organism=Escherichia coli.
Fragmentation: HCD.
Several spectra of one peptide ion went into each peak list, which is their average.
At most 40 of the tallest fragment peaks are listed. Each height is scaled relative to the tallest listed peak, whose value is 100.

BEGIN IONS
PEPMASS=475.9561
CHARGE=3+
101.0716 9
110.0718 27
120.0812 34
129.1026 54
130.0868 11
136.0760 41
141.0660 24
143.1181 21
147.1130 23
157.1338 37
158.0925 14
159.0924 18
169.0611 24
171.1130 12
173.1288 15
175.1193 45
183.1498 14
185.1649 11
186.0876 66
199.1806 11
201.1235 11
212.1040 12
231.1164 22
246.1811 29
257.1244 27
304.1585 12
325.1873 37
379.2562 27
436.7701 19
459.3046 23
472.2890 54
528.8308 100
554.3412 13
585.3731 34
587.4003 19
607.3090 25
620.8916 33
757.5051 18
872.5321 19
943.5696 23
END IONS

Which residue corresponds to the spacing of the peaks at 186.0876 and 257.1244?
Between the peaks lies a gap of 71.0368, matching alanine (A), for which the residue mass is 71.0371.

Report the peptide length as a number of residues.
Length: 14 residues.

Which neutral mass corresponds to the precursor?
1424.846 Da, where the mass equals 3 times (m/z − 1.00728).

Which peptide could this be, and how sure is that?
ANALLADGLKGVKR [99%]

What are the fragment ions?
y1 = 175.1193, y4 = 459.3046, y5 = 587.4003, y7 = 757.5051, y7^2 = 379.2562, y8 = 872.5321, y8^2 = 436.7701, y9 = 943.5696, y9^2 = 472.2890, y10^2 = 528.8308, y11^2 = 585.3731, y12^2 = 620.8916, b2 = 186.0876, b3 = 257.1244, b2-NH3 = 169.0611, a2 = 158.0925, int. GL-CO = 143.1181, int. GL = 171.1130

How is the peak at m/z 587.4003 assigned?
The peak at m/z 587.4003 belongs to y5, i.e. the last 5 residues (KGVKR), charge 1+.